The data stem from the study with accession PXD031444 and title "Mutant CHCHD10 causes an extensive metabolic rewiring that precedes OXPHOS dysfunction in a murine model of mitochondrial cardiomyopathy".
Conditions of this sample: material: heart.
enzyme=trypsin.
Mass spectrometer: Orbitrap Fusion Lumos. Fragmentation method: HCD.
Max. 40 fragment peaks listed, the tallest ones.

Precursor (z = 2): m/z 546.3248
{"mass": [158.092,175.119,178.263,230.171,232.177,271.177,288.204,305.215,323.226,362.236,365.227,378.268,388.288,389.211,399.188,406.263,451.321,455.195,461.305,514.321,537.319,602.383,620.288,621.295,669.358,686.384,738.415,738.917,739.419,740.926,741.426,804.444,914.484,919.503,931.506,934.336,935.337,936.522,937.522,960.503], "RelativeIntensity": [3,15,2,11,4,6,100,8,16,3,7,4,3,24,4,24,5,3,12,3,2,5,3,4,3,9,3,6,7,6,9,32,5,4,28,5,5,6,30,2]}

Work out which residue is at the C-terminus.
Arginine (R)

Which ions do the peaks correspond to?
158.092 = y1-NH3, 175.119 = y1, 271.177 = y2-NH3, 288.204 = y2, 305.215 = tag ion, 378.268 = a1, 399.188 = internal PVSD, 406.263 = b1, 537.319 = parent-H2O²⁺, 602.383 = b3, 669.358 = y6-NH3, 686.384 = y6, 804.444 = b5

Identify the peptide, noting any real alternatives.
(tmtpro)-TPVSDLR (high)

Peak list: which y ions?
y1, y2 and y6.